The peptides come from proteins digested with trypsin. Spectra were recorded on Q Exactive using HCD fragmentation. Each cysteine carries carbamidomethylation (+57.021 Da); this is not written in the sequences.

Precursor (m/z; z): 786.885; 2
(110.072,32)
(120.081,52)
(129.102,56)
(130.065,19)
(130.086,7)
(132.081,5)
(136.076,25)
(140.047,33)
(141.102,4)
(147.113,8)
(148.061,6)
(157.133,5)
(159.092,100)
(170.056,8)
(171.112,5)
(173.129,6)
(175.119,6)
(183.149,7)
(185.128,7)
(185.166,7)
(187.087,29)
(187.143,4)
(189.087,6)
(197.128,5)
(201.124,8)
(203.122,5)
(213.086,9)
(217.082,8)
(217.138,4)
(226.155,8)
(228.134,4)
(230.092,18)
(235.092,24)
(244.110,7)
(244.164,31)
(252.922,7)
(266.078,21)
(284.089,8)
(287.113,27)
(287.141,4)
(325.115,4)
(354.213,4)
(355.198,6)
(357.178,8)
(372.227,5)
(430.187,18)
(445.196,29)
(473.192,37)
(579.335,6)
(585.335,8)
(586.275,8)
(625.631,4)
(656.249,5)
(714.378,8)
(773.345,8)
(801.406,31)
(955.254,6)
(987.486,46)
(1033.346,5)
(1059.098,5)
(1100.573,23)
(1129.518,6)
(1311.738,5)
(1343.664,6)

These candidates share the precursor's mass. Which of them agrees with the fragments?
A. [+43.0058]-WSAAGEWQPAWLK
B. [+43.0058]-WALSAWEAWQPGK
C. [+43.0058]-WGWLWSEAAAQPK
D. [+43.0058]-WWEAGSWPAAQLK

Final answer: C, [+43.0058]-WGWLWSEAAAQPK. Ion matches (b and y): 3 for A, 3 for B, 13 for C and 3 for D.

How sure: fairly confident
What each peak is:
147.113 y1
244.164 y2
372.227 y3
585.335 y6
714.378 y7
801.406 y8
987.486 y9
1100.573 y10
1343.664 y12
230.092 b1
287.113 b2
473.192 b3
586.275 b4
129.102 y1-18
130.086 y1-17
226.155 y2-18
354.213 y3-18
355.198 y3-17
445.196 a3
189.087 internal-SE-28
217.082 internal-SE
244.110 internal-GW
159.092 imm(W)